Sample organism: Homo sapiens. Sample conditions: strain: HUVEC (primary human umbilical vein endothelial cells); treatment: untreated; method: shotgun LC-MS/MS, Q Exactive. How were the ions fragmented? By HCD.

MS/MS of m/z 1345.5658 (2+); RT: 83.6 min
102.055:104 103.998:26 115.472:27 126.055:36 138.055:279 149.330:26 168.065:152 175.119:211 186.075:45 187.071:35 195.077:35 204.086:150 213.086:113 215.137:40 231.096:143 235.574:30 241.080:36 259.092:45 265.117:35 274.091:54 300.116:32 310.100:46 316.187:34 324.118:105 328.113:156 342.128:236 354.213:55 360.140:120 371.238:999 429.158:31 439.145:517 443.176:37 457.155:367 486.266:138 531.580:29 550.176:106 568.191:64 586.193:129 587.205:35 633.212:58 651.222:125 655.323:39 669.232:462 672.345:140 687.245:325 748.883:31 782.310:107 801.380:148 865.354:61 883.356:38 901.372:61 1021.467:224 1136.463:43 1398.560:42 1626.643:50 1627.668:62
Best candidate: [-17.0265]-QDTEETITYTQC[+57.0215]TDGYEWDPVR
P(correct): 99%
Runners-up: n/a
PTMs: cyclisation to pyroglutamate on the N-terminus and carbamidomethylation on C12 | Chemical formula: C115H164N28O45S | Mass error: +1.7 ppm | Matched intensity: 76% | Bond coverage: 11 of 21 | Organism: Homo sapiens | Measured neutral mass: 2689.117 Da | Stretches of unproven order: Q1-T3, I7-T8, Y9-D14, G15-Y16, P20-V21
Assignments: 371.238 y3, 439.145 b4-18, 669.232 b6-18, 457.155 b4, 687.245 b6, 342.128 internal TEE-18, 1021.467 y8, 175.119 y1, 328.113 b3, 801.380 y6, 231.096 internal TE, 672.345 y5, 486.266 y4, 586.193 b5, 360.140 internal TEE, 213.086 internal DP, 782.310 b7-18, 102.055 immonium E, 568.191 b5-18, 901.372 b8, 354.213 y3-17, 310.100 b3-18, 259.092 internal EE, 215.137 internal TI, 655.323 y5-17, 883.356 b8-18, 241.080 internal EE-18, 265.117 internal TY, 316.187 internal TIT, 300.116 a3, 429.158 a4